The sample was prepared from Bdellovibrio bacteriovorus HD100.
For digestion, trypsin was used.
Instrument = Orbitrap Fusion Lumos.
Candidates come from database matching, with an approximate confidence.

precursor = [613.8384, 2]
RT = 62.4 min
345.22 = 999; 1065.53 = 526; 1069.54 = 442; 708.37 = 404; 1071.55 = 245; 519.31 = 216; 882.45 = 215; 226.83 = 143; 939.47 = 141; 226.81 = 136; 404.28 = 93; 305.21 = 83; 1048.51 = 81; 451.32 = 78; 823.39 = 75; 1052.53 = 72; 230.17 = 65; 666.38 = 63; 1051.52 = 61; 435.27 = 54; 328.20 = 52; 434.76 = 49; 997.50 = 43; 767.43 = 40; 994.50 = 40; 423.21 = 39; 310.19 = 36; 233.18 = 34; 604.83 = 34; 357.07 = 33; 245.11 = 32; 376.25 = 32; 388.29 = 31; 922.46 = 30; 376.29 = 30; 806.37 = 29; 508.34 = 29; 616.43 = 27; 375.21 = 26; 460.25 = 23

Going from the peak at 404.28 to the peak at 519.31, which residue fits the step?
The gap amounts to 115.03; the matching residue is aspartate (D) at residue mass 115.03.

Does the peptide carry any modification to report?
Yes, the peptide has a TMTpro tag on the N-terminus.

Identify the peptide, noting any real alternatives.
(+304.21)-VDFTDGIR
Certainty: 99%

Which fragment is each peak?
tag ion 305.21
y3-NH3 328.20
y3 345.22
a1 376.29
b1 404.28
y4 460.25
b2 519.31
p-H2O²⁺ 604.83
b3 666.38
y6 708.37
b4 767.43
y7-NH3 806.37
y7 823.39
b5 882.45
b6 939.47

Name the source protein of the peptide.
Pmm protein (pmm, Q6MRQ8), residues 402 to 409.